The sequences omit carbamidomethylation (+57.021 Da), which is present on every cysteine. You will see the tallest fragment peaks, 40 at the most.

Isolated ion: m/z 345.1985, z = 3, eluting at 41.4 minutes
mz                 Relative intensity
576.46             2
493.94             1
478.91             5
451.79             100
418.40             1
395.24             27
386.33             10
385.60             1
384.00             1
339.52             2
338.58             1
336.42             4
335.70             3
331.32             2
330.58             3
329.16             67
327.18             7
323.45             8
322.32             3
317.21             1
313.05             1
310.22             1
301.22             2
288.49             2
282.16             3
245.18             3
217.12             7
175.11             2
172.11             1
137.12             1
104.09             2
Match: MIEIEK[+8.0142]PR[+10.0083] (prob. 0.98)
Modified residues: a heavy SILAC label on K6 and a heavy SILAC label on R8; Elemental formula: C32[13C]12H78N6[15N]6O13S; Theoretical neutral mass: 1032.5757 Da; Intensity explained: 55%; Taxon: Staphylococcus aureus; Precursor neutral mass: 1032.574 Da
Assignments: 217.12 -> a(2); 245.18 -> b(2); 282.16 -> y(2); 386.33 -> y(6)-H2O 2+; 395.24 -> y(6) 2+; 451.79 -> y(7) 2+

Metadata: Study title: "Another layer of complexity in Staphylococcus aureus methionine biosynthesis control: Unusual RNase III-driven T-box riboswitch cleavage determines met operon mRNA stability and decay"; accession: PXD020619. Sample: Staphylococcus aureus subsp. aureus str. Newman. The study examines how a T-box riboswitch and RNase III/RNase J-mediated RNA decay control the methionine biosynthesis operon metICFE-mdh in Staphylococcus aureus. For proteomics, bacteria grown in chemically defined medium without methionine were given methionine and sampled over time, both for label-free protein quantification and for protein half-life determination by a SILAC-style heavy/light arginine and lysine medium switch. Proteolysis: trypsin. The peptide ions were fragmented by CID. MS2 resolution: low (0.5 m/z tolerance).